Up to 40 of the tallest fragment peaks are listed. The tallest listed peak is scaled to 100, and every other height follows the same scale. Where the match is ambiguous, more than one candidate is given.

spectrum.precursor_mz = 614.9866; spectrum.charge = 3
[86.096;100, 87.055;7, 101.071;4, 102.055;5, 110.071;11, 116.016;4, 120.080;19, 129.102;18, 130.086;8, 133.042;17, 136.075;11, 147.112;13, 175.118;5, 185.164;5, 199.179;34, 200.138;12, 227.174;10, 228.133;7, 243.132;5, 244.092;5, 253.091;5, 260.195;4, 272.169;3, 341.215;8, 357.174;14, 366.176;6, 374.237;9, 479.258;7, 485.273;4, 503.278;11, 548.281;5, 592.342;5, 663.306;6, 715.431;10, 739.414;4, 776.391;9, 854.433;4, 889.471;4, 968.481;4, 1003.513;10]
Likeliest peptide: LIDHIFDNC[Carbamidomethyl]VIENIK (confident, 99%)
Elemental formula: C82H131N21O25S
Calculated monoisotopic mass: 1841.9346 Da
Intensity explained: 83%
Bond coverage: 11 of 14
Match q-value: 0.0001
Explained peaks: imm L/I at 86.096; imm N at 87.055; imm E at 102.055; imm H at 110.071; imm F at 120.080; y1-H2O+ at 129.102; y1-NH3+ at 130.086; imm C(cam) at 133.042; y1+ at 147.112; a2+ at 199.179; internal NI-CO at 200.138; b2+ at 227.174; internal NI at 228.133; internal IE at 243.132; internal EN at 244.092; internal DH at 253.091; y2+ at 260.195; internal IEN at 357.174; internal IDH at 366.176; y3+ at 374.237; b4+ at 479.258; y4-H2O+ at 485.273; y4+ at 503.278; b5+ at 592.342; y6+ at 715.431; b6+ at 739.414; b7+ at 854.433; b8+ at 968.481

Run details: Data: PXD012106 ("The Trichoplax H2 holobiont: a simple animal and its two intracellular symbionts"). Species sampled: Trichoplax sp. H2. Sample conditions: material: whole animals. Digestion enzyme: trypsin. MS2 spectra: HCD, acquired on Q Exactive.